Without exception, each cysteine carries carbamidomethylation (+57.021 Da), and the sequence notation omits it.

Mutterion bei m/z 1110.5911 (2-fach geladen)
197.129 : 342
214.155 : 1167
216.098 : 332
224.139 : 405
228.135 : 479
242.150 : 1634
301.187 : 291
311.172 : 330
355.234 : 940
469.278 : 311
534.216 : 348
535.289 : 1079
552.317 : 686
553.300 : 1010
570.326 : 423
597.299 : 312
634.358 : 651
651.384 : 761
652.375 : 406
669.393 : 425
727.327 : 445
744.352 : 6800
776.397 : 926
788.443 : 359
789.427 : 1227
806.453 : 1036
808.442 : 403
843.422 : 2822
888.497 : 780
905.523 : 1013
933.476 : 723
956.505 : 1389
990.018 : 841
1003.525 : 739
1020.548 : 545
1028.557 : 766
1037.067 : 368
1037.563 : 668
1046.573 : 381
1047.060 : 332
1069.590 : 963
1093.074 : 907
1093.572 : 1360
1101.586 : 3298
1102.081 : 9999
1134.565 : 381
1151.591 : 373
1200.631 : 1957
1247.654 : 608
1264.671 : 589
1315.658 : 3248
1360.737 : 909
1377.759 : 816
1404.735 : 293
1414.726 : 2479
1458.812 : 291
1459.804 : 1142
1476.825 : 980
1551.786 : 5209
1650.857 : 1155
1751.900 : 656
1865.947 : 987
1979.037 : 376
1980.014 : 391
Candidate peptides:
1) QLINTVHVDMLIVPLRDDE (confidence 99%)
Modified residues: none
Monoisotopic mass: 2219.1620 Da
Bond coverage: 14 of 18
From protein: Universal stress protein A (uspA, P60004)
Position in protein: 125-143
Species: Photorhabdus laumondii
Assigned peaks: y4 (534.22), y6 (744.35), y7 (843.42), y8 (956.51), y9 (1069.59), y10 (1200.63), y11 (1315.66), y12 (1414.73), y13 (1551.79), y13++ (776.40), y14 (1650.86), y15 (1751.90), y16 (1865.95), y16++ (933.48), y17 (1979.04), y17++ (990.02), b2 (242.15), b3 (355.23), b4 (469.28), b5 (570.33), b6 (669.39), b7 (806.45), b8 (905.52), b9 (1020.55), b10 (1151.59), b11 (1264.67), b12 (1377.76), b13 (1476.83), b18++ (1037.07), y6-NH3 (727.33), y18-H2O++ (1037.56), b2-H2O (224.14), b5-H2O (552.32), b5-NH3 (553.30), b6-H2O (651.38), b7-H2O (788.44), b7-NH3 (789.43), b8-NH3 (888.50), b9-NH3 (1003.53), b10-NH3 (1134.57), b11-NH3 (1247.65), b12-NH3 (1360.74), b13-H2O (1458.81), b13-NH3 (1459.80), b18-NH3++ (1028.56), a2 (214.16), precursor-H2O++ (1101.59), precursor-NH3++ (1102.08), internal VP (197.13), internal NT (216.10), internal IN (228.14), internal PLRDD (597.30), y17 M+1 (1980.01)

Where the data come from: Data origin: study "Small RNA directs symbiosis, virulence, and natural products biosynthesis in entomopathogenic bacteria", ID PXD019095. Sampled organism(s): Photorhabdus laumondii. Enzymatic digestion was performed using trypsin. Analysis was carried out on Q Exactive.